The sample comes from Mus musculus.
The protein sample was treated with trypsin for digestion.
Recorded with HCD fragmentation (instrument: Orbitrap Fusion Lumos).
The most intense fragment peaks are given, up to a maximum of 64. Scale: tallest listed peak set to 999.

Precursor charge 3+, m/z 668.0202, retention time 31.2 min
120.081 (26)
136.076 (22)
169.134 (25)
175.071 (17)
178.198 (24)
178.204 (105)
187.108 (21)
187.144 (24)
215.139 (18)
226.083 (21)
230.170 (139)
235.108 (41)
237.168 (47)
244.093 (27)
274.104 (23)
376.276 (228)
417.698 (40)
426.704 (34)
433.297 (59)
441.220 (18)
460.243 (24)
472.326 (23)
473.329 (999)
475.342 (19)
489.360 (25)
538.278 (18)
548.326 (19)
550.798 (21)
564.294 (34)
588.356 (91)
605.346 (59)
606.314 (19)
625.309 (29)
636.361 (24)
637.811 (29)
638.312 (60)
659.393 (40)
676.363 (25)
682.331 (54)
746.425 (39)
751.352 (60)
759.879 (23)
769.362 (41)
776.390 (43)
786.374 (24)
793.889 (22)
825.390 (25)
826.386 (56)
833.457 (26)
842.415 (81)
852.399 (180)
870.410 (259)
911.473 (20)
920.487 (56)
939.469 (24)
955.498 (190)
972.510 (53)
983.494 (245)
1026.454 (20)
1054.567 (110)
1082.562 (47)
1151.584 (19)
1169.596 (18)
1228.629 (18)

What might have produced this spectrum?
- RFSFSGSTLVSSSADPK(+229.16), probability 0.99

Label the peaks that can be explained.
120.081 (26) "imm F"
136.076 (22) "unknown"
169.134 (25) "unknown"
175.071 (17) "internal SS"
178.198 (24) "unknown"
178.204 (105) "unknown"
187.108 (21) "internal VS"
187.144 (24) "internal TL-28"
215.139 (18) "internal TL"
226.083 (21) "unknown"
230.170 (139) "intact tag"
235.108 (41) "internal FS"
237.168 (47) "y2^2+"
244.093 (27) "unknown"
274.104 (23) "internal SAD"
376.276 (228) "y1"
417.698 (40) "unknown"
426.704 (34) "b8-18^2+"
433.297 (59) "unknown"
441.220 (18) "unknown"
460.243 (24) "unknown"
472.326 (23) "unknown"
473.329 (999) "y2"
475.342 (19) "unknown"
489.360 (25) "unknown"
538.278 (18) "b4"
548.326 (19) "unknown"
550.798 (21) "unknown"
564.294 (34) "unknown"
588.356 (91) "y3"
605.346 (59) "unknown"
606.314 (19) "unknown"
625.309 (29) "b5"
636.361 (24) "unknown"
637.811 (29) "unknown"
638.312 (60) "unknown"
659.393 (40) "y4"
676.363 (25) "unknown"
682.331 (54) "b6"
746.425 (39) "y5"
751.352 (60) "b7-18"
759.879 (23) "unknown"
769.362 (41) "b7"
776.390 (43) "unknown"
786.374 (24) "unknown"
793.889 (22) "unknown"
825.390 (25) "unknown"
826.386 (56) "unknown"
833.457 (26) "y6"
842.415 (81) "a8"
852.399 (180) "b8-18"
870.410 (259) "b8"
911.473 (20) "unknown"
920.487 (56) "y7"
939.469 (24) "unknown"
955.498 (190) "a9"
972.510 (53) "unknown"
983.494 (245) "b9"
1026.454 (20) "unknown"
1054.567 (110) "a10"
1082.562 (47) "b10"
1151.584 (19) "b11-18"
1169.596 (18) "b11"
1228.629 (18) "unknown"

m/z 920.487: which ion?
Identity of m/z 920.487: y7 - the last 7 residues (SSSADPK), charge 1+.

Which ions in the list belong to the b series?
b4, b5, b6, b7, b8, b9, b10 and b11.

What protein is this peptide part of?
Neutral alpha-glucosidase AB (Ganab, Q8BHN3), residues 864 to 880.

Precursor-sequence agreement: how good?
+0.9 ppm, based on a calculated m/z of 668.0196.